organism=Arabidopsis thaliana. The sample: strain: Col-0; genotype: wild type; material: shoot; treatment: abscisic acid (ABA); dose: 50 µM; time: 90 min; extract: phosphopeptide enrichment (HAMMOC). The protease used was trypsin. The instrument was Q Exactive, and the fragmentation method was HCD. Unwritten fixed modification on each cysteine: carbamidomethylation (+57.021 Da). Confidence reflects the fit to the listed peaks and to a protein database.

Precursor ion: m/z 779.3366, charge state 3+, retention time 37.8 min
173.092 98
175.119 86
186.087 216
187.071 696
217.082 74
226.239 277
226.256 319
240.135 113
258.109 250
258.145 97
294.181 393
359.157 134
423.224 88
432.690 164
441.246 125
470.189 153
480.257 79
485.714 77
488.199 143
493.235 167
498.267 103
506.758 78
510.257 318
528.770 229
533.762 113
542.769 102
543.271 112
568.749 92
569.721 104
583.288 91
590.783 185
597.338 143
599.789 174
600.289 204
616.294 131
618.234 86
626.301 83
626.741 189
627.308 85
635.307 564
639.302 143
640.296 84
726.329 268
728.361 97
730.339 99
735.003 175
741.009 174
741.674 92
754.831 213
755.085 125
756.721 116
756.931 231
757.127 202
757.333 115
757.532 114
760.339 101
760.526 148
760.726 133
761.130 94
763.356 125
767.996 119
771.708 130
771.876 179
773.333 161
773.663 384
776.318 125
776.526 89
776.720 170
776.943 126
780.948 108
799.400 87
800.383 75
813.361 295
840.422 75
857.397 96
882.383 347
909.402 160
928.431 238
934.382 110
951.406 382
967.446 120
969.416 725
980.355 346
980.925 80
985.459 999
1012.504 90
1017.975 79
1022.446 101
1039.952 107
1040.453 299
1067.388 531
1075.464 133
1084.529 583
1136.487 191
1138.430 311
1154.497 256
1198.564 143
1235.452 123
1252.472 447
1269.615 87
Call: GEATEKPSGAGVNASS[+79.9663]SSESEFK
How sure: leaning
Could also be: GEATEKPSGAGVNASSS[+79.9663]SESEFK (doubtful)
The site of the modification is ambiguous.
Precursor neutral mass: 2334.988 Da
Fragment matches, assuming the first: b11 = 985.459, y9-H3PO4 = 969.416, b2 = 187.071, b12 = 1084.529, b14 2+ = 635.307, y9 = 1067.388, y11 = 1252.472, y2 = 294.181, p-NH3 3+ = 773.663, y8-H3PO4 = 882.383, y8 = 980.355, y4 = 510.257, y10 = 1138.430, y10-H3PO4 = 1040.453, y7 = 813.361, y6 = 726.329, y11-H3PO4 = 1154.497, b3 = 258.109, b10 = 928.431, NA internal = 186.087, b13 2+ 13C = 600.289, y11 2+ = 626.741, b13-H2O 2+ = 590.783, b13 2+ = 599.789, b11 2+ = 493.235, p-H2O 3+ = 773.333, b5-H2O = 470.189, b5 = 488.199, b13 = 1198.564, y5 = 639.302, b4 = 359.157, y21 2+ = 1075.464, b6 = 616.294, y11-NH3 = 1235.452, b11-H2O = 967.446, EK-H2O internal = 240.135, b12-H2O 2+ = 533.762, b12 2+ 13C = 543.271, y20 2+ = 1039.952, y10 2+ = 569.721, b12 2+ = 542.769, AT internal = 173.092, EK internal = 258.145, b9 = 857.397, y3 = 423.224, b14 = 1269.615, y11-NH3 2+ = 618.234, b14-H2O 2+ = 626.301, y19-NH3 2+ = 980.925, b8 = 800.383, SE internal = 217.082